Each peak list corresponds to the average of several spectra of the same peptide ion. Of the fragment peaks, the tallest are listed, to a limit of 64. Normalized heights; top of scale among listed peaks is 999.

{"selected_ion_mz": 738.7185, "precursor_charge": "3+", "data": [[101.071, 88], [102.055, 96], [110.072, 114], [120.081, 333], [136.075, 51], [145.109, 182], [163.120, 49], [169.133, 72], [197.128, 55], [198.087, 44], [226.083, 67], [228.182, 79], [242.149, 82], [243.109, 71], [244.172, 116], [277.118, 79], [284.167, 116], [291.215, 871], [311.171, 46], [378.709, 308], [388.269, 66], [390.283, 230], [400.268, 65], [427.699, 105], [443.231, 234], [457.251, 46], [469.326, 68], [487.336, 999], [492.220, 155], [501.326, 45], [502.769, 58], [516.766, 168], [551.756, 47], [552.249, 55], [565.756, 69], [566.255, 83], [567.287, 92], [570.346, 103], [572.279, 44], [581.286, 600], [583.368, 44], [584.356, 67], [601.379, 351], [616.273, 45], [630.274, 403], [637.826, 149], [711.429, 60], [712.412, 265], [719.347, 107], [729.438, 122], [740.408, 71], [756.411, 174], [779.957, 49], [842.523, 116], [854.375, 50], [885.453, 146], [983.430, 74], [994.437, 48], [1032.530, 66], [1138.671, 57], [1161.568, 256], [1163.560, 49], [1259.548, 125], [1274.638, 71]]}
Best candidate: [iTRAQ4plex]-RSLS[Phospho]ADEFEILQNPVK[iTRAQ4plex]
Confidence: very strong, 99%
Mods: an iTRAQ 4-plex tag on the N-terminus, phosphorylation on S4 and an iTRAQ 4-plex tag on K16 | Intensity explained: 83% | Cleavages seen: 11 of 15 | From protein: Retroelement silencing factor 1 (Resf1, Q5DTW7) | Location: 1479-1494 | Protein's organism: Mus musculus | Residues the ladder does not order: R1-L3, S4-D6
Assignments: 101.07 Imm-Q; 102.06 Imm-E; 120.08 Imm-F; 145.11 whole tag; 169.13 PV-28 internal; 197.13 PV internal; 242.15 LQ internal; 243.11 QN internal; 244.17 y3^2; 277.12 EF internal; 291.22 y1; 311.17 NPV internal; 378.71 b6-98^2; 390.28 y2; 427.70 b6^2; 443.23 b7-98^2; 469.33 y3-18; 487.34 y3; 492.22 b7^2; 501.33 b3; 516.77 b8-98^2; 565.76 b8^2; 566.26 b8^2 iso1; 570.35 b4-98; 581.29 b9-98^2; 583.37 y4-18; 584.36 y4-17; 601.38 y4; 630.27 b9^2; 637.83 b10-98^2; 712.41 y5-17; 729.44 y5; 756.41 b6-98; 842.52 y6; 885.45 b7-98; 983.43 b7; 1032.53 b8-98; 1161.57 b9-98; 1259.55 b9

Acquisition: This sample is of Mus musculus origin. The data were collected using HCD fragmentation.